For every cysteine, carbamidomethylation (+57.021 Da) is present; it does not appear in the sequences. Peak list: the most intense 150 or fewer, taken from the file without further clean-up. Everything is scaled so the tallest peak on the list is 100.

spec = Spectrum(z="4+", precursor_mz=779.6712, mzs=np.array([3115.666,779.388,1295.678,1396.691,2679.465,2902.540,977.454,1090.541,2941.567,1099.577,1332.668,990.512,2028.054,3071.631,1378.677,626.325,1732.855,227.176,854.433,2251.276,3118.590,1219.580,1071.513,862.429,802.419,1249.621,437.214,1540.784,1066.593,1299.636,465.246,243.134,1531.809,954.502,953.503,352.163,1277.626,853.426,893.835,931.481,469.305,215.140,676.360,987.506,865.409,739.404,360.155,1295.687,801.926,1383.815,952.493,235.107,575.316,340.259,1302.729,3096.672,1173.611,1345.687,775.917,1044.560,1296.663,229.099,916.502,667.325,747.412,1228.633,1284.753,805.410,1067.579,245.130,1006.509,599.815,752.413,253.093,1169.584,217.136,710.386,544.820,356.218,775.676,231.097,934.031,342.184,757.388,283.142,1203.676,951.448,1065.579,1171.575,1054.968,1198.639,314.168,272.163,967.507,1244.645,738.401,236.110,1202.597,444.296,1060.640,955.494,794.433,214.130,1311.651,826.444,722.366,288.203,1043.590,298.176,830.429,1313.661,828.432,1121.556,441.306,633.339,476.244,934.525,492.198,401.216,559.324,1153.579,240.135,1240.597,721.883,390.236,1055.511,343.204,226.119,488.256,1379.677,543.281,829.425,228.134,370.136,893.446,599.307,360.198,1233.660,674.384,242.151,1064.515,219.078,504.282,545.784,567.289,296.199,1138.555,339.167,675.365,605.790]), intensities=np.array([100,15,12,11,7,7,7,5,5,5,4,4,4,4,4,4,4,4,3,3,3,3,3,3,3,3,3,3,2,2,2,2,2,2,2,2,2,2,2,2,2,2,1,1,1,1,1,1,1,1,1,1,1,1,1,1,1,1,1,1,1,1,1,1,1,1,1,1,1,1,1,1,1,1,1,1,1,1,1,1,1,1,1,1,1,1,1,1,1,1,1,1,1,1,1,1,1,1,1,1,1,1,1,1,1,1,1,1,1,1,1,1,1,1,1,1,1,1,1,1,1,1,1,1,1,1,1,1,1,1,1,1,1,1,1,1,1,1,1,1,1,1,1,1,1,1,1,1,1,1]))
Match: GRPVRPGTPAVPVVPVTADRLDEIADFDR
Confidence: very likely
Could also be: none
Chemical formula: C137H223N41O42
Backbone bonds with an ion: 10 of 28
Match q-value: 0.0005
From protein: Acetyltransferase (GNAT) family protein (SRIMR7_06550, A0ABY3YWB4)
Residues: 165-193
Measured neutral mass: 3114.656 Da
Order not shown by the fragments: G1-R2, P3-G7, T8-P9, A10-V11, P12-V13, P15-D19, R20-D22, E23-D26, F27-D28
Matched peaks: 214.130 is b2, 437.214 is y3, 544.820 is b11++, 865.409 is y7, 893.835 is b26+++, 934.031 is b19++, 934.525 is b19++ 13C, 1099.577 is y20++, 1198.639 is y22++, 1249.621 is y10, 1284.753 is b13, 1383.815 is b14, 1732.855 is y15, 2028.054 is y18, 2251.276 is b22, 2679.465 is b26, 2902.540 is y27, 2941.567 is b28, 3115.666 is precursor

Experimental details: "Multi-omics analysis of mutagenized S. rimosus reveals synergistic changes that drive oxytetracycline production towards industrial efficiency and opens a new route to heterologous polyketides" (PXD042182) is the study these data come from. This one is from Streptomyces rimosus subsp. rimosus. Sample details: material: cells. The digesting enzyme was trypsin. Analysis was carried out on Q Exactive HF. Fragment peaks have been charge-reduced to 1+ wherever their charge could be determined.